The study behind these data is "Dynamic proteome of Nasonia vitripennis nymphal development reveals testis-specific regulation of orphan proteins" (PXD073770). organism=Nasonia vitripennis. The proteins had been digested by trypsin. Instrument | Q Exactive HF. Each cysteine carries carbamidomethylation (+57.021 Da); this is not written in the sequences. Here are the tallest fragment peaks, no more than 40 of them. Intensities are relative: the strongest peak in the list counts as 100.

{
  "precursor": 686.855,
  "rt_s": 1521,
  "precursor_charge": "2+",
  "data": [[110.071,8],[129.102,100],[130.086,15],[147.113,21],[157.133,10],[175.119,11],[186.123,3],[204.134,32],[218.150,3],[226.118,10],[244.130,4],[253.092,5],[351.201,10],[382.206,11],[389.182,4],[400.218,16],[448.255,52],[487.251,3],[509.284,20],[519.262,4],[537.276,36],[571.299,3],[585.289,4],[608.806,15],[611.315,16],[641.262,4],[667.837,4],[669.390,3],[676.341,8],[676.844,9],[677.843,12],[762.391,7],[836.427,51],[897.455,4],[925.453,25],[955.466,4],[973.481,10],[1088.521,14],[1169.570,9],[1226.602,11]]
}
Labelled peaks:
mz,ion
147.113,y1 +K
204.134,y2 +G
351.201,y3 +F
448.255,y4 +P
611.315,y5 +Y
836.427,y7 +PQ
973.481,y8 +H
487.251,y8^2
1088.521,y9 +D
608.806,y10^2 +K
400.218,b4
537.276,b5 +H
762.391,b7 +PQ
925.453,b8 +Y
1169.570,b10 +PF
585.289,b10^2
1226.602,b11 +G
130.086,y1-NH3
186.123,y2-H2O
382.206,b4-H2O
519.262,b5-H2O
129.102,a2
509.284,a5
897.455,a8
677.843,precursor-H2O^2
226.118,PQ internal
244.130,KD internal
253.092,DH internal
389.182,PQY internal
110.071,H immonium
Leading candidate: GVKDHPQYPFGK
Probability: 99%
Other candidates: -
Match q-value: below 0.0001
From protein: NADP-dependent oxidoreductase domain-containing protein (100116032, A0A7M7G397)
Protein positions: 339-350
Neutral mass: 1371.695 Da
Residues whose order the peaks leave open: G1-V2, P6-Q7